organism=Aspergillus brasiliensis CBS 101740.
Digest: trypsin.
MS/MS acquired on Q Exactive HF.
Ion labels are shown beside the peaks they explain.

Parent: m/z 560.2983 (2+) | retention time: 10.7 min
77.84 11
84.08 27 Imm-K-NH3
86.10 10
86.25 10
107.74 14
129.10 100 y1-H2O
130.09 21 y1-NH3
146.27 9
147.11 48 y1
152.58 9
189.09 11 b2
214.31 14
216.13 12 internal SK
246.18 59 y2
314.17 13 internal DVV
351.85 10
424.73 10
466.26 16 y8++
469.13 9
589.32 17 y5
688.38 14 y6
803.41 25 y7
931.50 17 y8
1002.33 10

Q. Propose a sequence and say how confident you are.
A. TSKDVVEDVK
Posterior probability: 99%